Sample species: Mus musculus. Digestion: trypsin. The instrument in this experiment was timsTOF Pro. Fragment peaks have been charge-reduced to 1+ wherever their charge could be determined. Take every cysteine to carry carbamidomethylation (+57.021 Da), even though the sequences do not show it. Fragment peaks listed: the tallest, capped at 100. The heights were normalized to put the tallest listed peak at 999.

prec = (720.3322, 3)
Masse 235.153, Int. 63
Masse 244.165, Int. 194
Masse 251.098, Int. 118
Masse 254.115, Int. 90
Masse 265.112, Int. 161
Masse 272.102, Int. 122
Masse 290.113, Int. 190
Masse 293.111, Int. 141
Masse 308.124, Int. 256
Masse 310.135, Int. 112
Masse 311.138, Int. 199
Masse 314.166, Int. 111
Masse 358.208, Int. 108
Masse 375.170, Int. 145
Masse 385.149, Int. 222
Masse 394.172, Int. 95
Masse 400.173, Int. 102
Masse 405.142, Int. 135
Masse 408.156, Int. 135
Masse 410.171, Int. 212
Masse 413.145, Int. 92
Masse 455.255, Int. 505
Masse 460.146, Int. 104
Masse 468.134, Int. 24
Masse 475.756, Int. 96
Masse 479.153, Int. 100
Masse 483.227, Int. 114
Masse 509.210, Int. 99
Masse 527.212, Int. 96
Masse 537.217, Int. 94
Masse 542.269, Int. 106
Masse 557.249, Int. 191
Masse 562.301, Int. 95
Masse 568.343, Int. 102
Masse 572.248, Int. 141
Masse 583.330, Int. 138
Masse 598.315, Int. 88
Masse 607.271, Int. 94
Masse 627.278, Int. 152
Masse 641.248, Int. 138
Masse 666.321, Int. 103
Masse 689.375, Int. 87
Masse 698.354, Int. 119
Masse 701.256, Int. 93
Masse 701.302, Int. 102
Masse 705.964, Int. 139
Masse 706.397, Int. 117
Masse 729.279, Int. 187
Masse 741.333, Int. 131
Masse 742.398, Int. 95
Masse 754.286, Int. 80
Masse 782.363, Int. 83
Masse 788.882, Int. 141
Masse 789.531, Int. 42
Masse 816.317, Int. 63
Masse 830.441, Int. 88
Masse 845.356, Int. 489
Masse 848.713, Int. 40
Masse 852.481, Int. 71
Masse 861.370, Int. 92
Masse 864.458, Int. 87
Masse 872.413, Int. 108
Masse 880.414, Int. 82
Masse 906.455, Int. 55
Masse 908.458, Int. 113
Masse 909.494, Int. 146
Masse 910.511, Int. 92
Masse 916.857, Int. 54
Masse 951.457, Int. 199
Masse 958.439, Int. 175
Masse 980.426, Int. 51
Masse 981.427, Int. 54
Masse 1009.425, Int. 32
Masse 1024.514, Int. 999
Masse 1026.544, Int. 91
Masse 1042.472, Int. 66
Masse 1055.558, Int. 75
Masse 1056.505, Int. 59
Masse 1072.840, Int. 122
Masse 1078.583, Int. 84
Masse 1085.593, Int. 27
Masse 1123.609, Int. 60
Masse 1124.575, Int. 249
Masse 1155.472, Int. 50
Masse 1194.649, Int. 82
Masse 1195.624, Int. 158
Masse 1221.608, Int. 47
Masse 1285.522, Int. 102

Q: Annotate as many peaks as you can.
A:
244.165: y2
358.208: y3
455.255: y4
568.343: y5
852.481: y7
909.494: y8
1024.514: y9
1123.609: y10
562.301: y10²⁺
1194.649: y11
308.124: b3
698.354: y13-NH3²⁺
1042.472: y18-H2O²⁺
290.113: b3-H2O
729.279: b6-H2O
816.317: b7-H2O
527.212: internal SYEF

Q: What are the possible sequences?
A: GSYEFYSMAVDGFHIPNPK (prob. 99%)

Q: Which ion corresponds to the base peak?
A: The peak at m/z 1024.514 is the ion y9, which here means the last 9 residues (DGFHIPNPK), charge 1+.

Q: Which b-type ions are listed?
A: b3.

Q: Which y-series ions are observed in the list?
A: y2, y3, y4, y5, y7, y8, y9, y10 and y11.